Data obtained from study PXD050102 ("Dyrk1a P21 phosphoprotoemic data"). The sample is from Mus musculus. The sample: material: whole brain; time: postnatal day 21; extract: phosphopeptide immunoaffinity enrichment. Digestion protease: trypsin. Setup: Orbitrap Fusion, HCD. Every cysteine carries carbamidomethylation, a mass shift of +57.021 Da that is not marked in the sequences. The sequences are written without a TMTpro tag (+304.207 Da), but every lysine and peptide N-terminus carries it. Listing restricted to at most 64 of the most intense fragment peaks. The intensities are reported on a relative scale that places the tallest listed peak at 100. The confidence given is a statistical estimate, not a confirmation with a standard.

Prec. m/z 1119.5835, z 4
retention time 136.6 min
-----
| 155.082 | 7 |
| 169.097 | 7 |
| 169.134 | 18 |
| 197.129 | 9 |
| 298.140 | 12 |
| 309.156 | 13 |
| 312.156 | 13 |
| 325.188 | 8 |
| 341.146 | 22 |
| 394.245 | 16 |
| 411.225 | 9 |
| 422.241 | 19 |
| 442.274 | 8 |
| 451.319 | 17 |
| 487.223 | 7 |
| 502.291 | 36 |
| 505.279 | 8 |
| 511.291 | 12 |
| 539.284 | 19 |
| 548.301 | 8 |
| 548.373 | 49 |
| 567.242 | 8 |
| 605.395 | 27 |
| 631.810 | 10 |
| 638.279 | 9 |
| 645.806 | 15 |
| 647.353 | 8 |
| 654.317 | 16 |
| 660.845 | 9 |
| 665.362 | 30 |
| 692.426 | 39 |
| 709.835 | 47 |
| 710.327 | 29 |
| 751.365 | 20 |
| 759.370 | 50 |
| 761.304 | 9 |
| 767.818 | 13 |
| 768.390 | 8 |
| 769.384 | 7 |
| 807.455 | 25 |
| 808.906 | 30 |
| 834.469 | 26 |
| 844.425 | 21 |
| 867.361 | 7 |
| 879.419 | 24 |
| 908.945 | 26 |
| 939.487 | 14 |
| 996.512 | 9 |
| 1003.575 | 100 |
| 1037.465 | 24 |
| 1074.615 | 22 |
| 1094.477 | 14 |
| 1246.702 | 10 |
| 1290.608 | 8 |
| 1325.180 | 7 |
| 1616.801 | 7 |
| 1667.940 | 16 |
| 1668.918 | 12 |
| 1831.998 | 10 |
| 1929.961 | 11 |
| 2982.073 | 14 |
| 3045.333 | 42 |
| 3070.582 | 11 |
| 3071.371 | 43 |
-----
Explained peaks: 451.32 = y1 +K, 548.37 = y2 +P, 605.40 = y3 +G, 692.43 = y4 +S, 807.46 = y5 +D, 1003.58 = y7 +PV, 502.29 = y7++, 1074.62 = y8 +A, 1246.70 = y10 +TA, 1667.94 = y15, 834.47 = y15++, 442.27 = b1 +H, 867.36 = b4 +S[+79.9663]EE, 1037.47 = b6 +GL, 1094.48 = b7 +G, 1290.61 = b9 +PV, 645.81 = b9++, 709.84 = b10++ +Q, 759.37 = b11++ +V, 1616.80 = b12 +V, 808.91 = b12++, 844.43 = b13++ +A, 908.95 = b14++ +E, 1929.96 = b15 +I, 511.29 = b2-H3PO4, 769.38 = b4-H3PO4, 939.49 = b6-H3PO4, 996.51 = b7-H3PO4, 660.85 = b10-H3PO4++, 1832.00 = b15-H3PO4, 710.33 = a3, 155.08 = internal GP, 169.10 = internal AP, 169.13 = internal PV-CO, 197.13 = internal PV, 298.14 = internal PEA, 309.16 = internal PGPG, 312.16 = internal PVD, 325.19 = internal PVQ, 341.15 = internal PDQ, 411.23 = internal AEIP, 422.24 = internal PGPGI, 539.28 = internal PEALQ, 567.24 = internal PDQPE, 638.28 = internal PDQPEA
Candidate sequences:
1. HS[+79.9663]EEGLGPVQVVAEIPDQPEALQPGPGITAAPVDSGPK | very high
PTMs: phosphorylation on S2 | Monoisotopic mass: 4474.2918 Da | Error: +2.9 ppm | Bond coverage: 20 of 37 | Precursor neutral mass: 4474.305 Da | Order not shown by the fragments: S2-E4, G5-L6, P8-V9, P16-Q23, P24-I28, T29-A30, P32-V33